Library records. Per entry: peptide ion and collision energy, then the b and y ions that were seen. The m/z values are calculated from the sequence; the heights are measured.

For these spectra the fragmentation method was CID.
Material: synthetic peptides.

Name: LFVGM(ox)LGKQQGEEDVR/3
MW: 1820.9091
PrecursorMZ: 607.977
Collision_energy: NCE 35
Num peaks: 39
175.119 8 y1
195.111 1 y3++
259.632 1 y4++
261.160 154 b2
274.187 212 y2
324.153 3 y5++
352.664 2 y6++
360.228 37 b3
389.214 27 y3
417.250 29 b4
480.723 20 y8++
495.776 39 b9++
518.257 66 y4
544.770 26 y9++
559.805 203 b10++
564.285 55 b5
573.281 111 y10++
588.316 69 b11++
629.823 42 y11++
647.299 52 y5
677.369 57 b6
703.341 38 y12++
704.321 261 y6
717.358 36 b13++
731.851 518 y13++
734.391 22 b7
774.872 351 b14++
781.386 999 y14++
824.406 20 b15++
832.380 40 y7
854.920 66 y15++
862.486 42 b8
960.438 9 y8
990.544 21 b9
1088.533 1 y9
1118.603 10 b10
1145.555 1 y10
1175.624 3 b11
1304.667 1 b12

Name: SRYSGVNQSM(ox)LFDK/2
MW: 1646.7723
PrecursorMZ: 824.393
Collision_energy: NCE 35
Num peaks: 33
244.140 107 b2
262.140 188 y2
407.204 94 b3
409.208 424 y3
446.717 34 b8++
490.233 45 b9++
494.236 129 b4
522.292 456 y4
549.268 42 y9++
551.257 119 b5
563.751 90 b10++
577.779 30 y10++
620.293 150 b11++
621.295 35 y11++
650.326 736 b6
669.328 171 y5
693.827 198 b12++
702.827 56 y12++
751.341 369 b13++
756.360 283 y6
764.369 491 b7
884.418 105 y7
892.427 607 b8
979.459 417 b9
998.461 461 y8
1097.530 67 y9
1126.495 438 b10
1154.551 124 y10
1239.579 693 b11
1241.583 156 y11
1386.647 625 b12
1404.646 218 y12
1501.674 999 b13

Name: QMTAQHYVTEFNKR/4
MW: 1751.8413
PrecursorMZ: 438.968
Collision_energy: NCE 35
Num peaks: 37
152.111 1 y2++
175.119 20 y1
209.132 11 y3++
260.106 14 b2
265.477 8 y6+++
282.666 203 y4++
298.500 11 y7+++
303.214 31 y2
347.188 14 y5++
349.158 5 b6++
352.854 10 y8+++
361.154 5 b3
397.711 68 y6++
398.540 184 y9+++
417.257 79 y3
430.690 999 b7++
432.191 55 b4
441.226 1 y10+++
447.246 147 y7++
464.905 467 y11+++
498.588 500 y12+++
526.917 24 b13+++
528.777 372 y8++
542.268 166 y13+++
560.250 7 b5
564.325 55 y4
595.269 3 b10++
597.307 150 y9++
661.336 18 y10++
668.803 2 b11++
693.368 26 y5
697.309 5 b6
794.416 29 y6
860.372 1 b7
893.484 5 y7
1056.547 2 y8
1060.488 1 b9

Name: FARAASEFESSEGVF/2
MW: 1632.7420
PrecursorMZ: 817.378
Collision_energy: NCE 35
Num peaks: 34
265.155 17 y2
322.176 25 y3
367.185 8 b7++
375.214 50 b3
446.251 20 b4
451.219 36 y4
505.241 11 b9++
517.288 95 b5
538.251 41 y5
548.757 19 b10++
592.273 18 b11++
604.320 63 b6
625.283 105 y6
656.794 51 b12++
685.305 554 b13++
708.326 41 y13++
733.363 172 b7
734.839 999 b14++
743.844 69 y14++
754.325 73 y7
880.431 152 b8
901.394 84 y8
1009.474 338 b9
1030.436 26 y9
1096.506 145 b10
1117.468 35 y10
1183.538 113 b11
1188.505 13 y11
1259.543 17 y12
1312.580 217 b12
1369.602 109 b13
1415.644 4 y13
1468.670 9 b14
1486.681 2 y14